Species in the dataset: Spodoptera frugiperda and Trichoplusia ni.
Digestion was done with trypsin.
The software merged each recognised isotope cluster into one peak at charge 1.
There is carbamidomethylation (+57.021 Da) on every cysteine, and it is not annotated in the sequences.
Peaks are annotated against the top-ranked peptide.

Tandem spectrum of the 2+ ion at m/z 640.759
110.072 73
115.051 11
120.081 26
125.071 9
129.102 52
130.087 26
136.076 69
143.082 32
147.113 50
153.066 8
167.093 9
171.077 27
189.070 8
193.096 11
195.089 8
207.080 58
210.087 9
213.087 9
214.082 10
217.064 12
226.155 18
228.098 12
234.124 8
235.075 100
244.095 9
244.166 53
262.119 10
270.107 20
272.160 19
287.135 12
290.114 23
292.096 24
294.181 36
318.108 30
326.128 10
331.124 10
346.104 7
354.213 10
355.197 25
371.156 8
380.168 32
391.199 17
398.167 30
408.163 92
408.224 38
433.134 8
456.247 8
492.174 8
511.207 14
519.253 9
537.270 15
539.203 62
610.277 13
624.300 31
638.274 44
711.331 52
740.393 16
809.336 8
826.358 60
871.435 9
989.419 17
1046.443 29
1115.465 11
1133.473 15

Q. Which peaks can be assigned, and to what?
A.
147.113,y1 +K
294.181,y2 +F
408.224,y3 +N
537.270,y4 +E
624.300,y5 +S
711.331,y6 +S
826.358,y7 +D
989.419,y8 +Y
1046.443,y9 +G
1133.473,y10 +S
235.075,b2 +M(+15.99)S
292.096,b3 +G
129.102,y1-H2O
130.087,y1-NH3
391.199,y3-NH3
519.253,y4-H2O
809.336,y7-NH3
1115.465,y10-H2O
171.077,b2-CH4SO
217.064,b2-H2O
228.098,b3-CH4SO
207.080,a2
234.124,internal NF-CO
244.095,internal EN
262.119,internal NF
331.124,internal SEN
120.081,F immonium
136.076,Y immonium

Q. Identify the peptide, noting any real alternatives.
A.
1. M(+15.99)SGYDSSENFK, probability 99%

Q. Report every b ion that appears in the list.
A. b2 and b3.